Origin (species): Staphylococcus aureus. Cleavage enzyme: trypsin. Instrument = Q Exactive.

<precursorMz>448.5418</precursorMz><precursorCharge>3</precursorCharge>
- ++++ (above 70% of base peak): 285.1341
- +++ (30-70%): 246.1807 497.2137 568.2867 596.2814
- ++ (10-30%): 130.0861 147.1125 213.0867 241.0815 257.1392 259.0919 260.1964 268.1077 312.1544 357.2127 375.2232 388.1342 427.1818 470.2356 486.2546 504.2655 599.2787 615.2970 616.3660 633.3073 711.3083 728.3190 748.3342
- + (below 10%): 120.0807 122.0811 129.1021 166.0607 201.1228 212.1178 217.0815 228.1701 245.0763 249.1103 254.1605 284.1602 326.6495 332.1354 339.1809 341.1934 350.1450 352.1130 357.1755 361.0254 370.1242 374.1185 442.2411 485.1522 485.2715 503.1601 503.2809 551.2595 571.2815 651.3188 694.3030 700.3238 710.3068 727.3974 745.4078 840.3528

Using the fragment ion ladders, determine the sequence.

A neutral mass of 1342.604 Da follows from the precursor at m/z 448.5418 with charge 3+.

y ladder, read from the C-terminal end, beginning with water plus a proton (19.018):
y1 147.1125: +128.0947 = K
y2 246.1807: +99.0682 = V
y3 375.2232: +129.0425 = E
y4 504.2655: +129.0423 = E
y5 633.3073: +129.0418 = E
y6 748.3342: +115.0269 = D
Subtract the last y ion from the whole peptide (MH+): 595.28 = a gap, left open

b ladder as read from the N-terminus, with a proton (1.007) as the base:
b2 285.1341: +284.1268 = possibly F + H
b4 497.2137: +212.0796 = possibly D + P
b5 596.2814: +99.0677 = V
b6 711.3083: +115.0269 = D
b7 840.3528: +129.0445 = E

So far the sequence reads <284.1268><212.0796>VDEEEVK, with masses in place of the unread parts.

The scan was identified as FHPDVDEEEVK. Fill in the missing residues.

FH accounts for the 284.1268 gap (calc. 284.127).
PD accounts for the 212.0796 gap (calc. 212.080).
Peptide mass: 1342.604 Da (calculated).

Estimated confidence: very strong, 99%
Fragment matches: 285.13 [b(2)], 497.21 [b(4)], 568.29 [a(5)], 596.28 [b(5)], 246.18 [y(2)], 504.27 [y(4)], 486.25 [y(4)-H2O], 633.31 [y(5)], 748.33 [y(6)], 615.30 [y(5)-H2O], 427.18 [PDVD internal], 147.11 [y(1)], 357.21 [y(3)-H2O], 375.22 [y(3)], 213.09 [PD internal], 711.31 [b(6)], 257.14 [a(2)], 241.08 [EE-H2O internal], 130.09 [y(1)-NH3], 388.13 [EEE internal], 312.15 [PDV internal], 259.09 [EE internal], 129.10 [y(1)-H2O], 245.08 [DE internal], 217.08 [DE-CO internal], 503.16 [DEEE internal], 370.12 [EEE-H2O internal], 120.08 [F immonium], 350.15 [HPD internal], 840.35 [b(7)], 249.11 [b(4)^2], 374.12 [DEE internal], 228.17 [y(2)-H2O]